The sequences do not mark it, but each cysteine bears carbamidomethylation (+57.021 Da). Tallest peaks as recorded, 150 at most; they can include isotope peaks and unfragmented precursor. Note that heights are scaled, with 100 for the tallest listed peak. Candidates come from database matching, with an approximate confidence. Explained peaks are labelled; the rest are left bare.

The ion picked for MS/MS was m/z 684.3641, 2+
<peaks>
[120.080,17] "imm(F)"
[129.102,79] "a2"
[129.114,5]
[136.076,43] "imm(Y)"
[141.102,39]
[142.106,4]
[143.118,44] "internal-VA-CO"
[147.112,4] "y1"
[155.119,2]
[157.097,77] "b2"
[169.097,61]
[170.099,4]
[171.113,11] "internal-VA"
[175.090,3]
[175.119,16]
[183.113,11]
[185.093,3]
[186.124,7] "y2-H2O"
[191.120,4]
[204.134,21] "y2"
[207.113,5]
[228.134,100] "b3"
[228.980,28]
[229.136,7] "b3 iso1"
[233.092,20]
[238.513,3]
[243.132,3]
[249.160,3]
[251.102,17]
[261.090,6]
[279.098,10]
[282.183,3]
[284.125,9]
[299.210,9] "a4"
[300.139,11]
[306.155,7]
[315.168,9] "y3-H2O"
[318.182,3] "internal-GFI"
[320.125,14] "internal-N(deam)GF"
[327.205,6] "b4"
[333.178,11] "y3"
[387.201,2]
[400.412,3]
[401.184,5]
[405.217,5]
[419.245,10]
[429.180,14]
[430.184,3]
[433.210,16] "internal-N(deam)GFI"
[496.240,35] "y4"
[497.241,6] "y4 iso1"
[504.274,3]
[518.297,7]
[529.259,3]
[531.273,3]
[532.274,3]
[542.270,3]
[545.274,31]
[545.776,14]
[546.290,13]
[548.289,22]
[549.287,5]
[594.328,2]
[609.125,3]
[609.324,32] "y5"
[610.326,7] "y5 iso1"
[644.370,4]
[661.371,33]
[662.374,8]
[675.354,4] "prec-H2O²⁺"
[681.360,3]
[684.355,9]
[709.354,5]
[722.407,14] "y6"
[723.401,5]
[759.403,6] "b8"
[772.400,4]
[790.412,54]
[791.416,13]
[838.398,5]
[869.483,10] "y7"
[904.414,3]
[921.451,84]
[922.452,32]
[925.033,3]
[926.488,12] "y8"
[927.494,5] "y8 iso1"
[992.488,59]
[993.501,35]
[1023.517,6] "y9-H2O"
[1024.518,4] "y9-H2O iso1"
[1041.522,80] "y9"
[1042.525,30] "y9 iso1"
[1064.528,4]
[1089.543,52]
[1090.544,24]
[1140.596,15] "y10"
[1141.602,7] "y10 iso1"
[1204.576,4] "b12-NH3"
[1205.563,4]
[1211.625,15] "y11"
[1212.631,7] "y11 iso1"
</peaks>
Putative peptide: GVAVN(deam)GFILYEGK, confident
Theoretical neutral mass: 1366.7133 Da; Matched intensity: 47%; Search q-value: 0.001; Neutral mass: 1366.714 Da; Order not shown by the fragments: G1-V2

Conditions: Conditions of this sample: organism: Metallosphaera javensis and Candidatus Micrarchaeota ARM-1; material: whole cells; treatment: co-culture with symbiont ARM-1. The sample was digested using trypsin. For these measurements the instrument was Orbitrap Exploris 480 and fragmentation was done by HCD.